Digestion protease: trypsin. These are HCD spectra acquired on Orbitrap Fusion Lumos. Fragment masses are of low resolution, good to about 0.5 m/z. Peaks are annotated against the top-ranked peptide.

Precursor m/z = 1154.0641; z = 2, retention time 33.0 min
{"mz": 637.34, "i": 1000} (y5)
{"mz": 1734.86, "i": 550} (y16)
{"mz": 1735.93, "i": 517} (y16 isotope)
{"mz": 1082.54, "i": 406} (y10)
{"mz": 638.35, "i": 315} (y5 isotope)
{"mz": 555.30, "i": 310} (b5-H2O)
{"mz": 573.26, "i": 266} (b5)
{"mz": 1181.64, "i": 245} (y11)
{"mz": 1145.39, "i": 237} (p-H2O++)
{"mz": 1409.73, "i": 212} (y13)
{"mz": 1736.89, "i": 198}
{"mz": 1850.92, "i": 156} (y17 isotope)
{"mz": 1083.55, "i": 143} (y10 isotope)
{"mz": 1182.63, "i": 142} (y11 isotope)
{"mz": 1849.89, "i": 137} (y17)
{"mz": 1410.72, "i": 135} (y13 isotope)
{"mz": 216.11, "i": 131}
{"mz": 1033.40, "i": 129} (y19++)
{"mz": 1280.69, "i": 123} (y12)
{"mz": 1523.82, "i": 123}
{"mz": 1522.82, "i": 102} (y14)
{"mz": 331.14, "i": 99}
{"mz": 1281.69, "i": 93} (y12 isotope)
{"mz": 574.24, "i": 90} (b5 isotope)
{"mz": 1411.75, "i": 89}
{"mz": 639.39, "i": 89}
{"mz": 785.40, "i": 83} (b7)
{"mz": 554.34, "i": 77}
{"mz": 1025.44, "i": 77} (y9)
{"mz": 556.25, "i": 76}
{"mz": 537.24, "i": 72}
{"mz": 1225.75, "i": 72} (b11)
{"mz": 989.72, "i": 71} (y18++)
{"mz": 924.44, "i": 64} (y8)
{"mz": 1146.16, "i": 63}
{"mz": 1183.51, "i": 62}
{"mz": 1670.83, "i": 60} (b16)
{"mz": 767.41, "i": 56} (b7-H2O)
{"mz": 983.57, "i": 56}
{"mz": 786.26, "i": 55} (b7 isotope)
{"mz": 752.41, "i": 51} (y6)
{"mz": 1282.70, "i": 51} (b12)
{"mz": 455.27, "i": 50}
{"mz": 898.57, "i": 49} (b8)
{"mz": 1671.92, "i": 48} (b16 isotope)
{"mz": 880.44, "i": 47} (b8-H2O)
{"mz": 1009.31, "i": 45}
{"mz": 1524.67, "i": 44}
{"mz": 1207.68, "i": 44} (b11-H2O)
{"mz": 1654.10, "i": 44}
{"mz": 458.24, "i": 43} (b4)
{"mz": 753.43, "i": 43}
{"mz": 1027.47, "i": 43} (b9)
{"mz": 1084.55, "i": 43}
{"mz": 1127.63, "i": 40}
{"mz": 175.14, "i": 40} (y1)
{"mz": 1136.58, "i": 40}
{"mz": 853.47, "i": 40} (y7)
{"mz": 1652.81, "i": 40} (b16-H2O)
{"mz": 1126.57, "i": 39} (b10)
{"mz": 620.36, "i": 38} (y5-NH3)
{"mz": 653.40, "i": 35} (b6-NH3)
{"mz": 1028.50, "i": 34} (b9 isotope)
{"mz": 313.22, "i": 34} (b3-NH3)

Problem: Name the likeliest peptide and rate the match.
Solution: EISKDPDIEVVGTATDPYMAR
Conf.: 99%

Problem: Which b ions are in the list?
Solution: b4, b5, b7, b8, b9, b10, b11, b12 and b16.

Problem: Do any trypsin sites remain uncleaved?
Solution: 1: after K4.

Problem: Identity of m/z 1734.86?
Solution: m/z 1734.86 is y16: the last 16 residues (PDIEVVGTATDPYMAR), charge 1+.

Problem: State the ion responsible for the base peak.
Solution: The peak at m/z 637.34 belongs to y5, i.e. the last 5 residues (PYMAR), charge 1+.